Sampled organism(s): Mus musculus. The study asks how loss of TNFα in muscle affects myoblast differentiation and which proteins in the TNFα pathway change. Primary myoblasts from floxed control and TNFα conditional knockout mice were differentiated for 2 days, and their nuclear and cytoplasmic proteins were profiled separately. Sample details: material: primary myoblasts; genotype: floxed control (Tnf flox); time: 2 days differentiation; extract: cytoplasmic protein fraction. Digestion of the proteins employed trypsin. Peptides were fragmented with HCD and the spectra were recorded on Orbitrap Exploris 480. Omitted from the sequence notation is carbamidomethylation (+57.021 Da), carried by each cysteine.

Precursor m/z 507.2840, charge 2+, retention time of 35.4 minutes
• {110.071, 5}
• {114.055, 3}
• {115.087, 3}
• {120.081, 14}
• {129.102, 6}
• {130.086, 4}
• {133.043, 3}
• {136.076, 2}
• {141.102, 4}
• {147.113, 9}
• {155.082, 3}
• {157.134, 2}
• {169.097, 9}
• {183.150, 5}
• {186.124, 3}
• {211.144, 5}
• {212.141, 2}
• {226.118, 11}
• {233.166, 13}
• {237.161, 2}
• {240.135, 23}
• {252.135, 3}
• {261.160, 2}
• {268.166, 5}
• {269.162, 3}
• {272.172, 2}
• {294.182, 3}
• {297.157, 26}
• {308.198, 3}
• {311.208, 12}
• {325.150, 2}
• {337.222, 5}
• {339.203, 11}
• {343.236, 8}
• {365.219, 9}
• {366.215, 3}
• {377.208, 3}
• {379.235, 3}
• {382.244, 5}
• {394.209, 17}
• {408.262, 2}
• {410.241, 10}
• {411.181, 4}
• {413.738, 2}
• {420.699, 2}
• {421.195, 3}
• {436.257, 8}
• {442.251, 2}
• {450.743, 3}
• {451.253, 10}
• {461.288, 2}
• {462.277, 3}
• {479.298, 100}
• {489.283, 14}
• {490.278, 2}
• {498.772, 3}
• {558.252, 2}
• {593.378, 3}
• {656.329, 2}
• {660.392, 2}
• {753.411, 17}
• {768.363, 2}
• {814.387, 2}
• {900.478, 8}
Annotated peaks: y1 +K (147.113) | y3 +PV (343.236) | y5 +LH (593.378) | y6 +C (753.411) | y6 2+ (377.208) | y7 +F (900.478) | y7 2+ (450.743) | b2 +LF (261.160) | b3 +C (421.195) | y1-H2O (129.102) | y1-NH3 (130.086) | a2 (233.166) | parent-NH3 2+ (498.772) | CLH internal (411.181) | FCLH internal (558.252) | H immonium (110.071) | F immonium (120.081) | C(cam) immonium (133.043)
Likeliest peptide: LFCLHPVK [very strong]
Mods: only the fixed ones; Chemical formula: C48H76N12O10S; Backbone bonds with an ion: 5 of 7; Taxon: Mus musculus; Neutral mass: 1012.553 Da